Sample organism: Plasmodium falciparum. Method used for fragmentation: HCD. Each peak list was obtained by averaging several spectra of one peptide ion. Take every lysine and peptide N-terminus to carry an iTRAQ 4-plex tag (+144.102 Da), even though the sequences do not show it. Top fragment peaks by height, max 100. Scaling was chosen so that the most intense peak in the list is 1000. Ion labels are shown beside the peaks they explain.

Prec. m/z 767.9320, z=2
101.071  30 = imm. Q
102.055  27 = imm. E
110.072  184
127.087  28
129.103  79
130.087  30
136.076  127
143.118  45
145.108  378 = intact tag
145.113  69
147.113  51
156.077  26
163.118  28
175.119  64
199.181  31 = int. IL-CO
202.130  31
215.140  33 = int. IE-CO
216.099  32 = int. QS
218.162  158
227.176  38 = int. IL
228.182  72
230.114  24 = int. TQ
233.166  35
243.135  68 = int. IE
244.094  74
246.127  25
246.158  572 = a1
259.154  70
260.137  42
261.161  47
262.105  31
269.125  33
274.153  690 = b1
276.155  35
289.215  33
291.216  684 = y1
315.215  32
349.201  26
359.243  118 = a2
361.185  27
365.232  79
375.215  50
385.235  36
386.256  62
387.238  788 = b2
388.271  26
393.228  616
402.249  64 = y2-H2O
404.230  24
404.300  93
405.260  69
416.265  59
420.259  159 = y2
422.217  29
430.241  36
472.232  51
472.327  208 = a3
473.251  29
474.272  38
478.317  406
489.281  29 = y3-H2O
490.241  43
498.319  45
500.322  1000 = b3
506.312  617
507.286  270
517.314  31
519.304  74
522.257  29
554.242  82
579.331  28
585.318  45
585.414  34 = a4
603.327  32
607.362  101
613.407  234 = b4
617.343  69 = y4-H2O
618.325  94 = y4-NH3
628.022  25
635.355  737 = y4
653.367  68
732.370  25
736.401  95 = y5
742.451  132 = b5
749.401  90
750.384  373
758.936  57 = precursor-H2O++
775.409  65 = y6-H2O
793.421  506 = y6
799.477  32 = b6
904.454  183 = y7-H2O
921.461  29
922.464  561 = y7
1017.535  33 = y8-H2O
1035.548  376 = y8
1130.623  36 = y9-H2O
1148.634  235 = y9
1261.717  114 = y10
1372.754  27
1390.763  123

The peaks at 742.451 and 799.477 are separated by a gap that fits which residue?
A gap of 57.026 fits glycine (G), residue mass 57.021.

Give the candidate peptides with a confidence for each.
EILIEGTQSEK - 0.99

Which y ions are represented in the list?
y1, y2, y4, y5, y6, y7, y8, y9 and y10.

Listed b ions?
b1, b2, b3, b4, b5 and b6.

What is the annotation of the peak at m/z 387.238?
Identity of m/z 387.238: b2 - the first 2 residues (EI), charge 1+.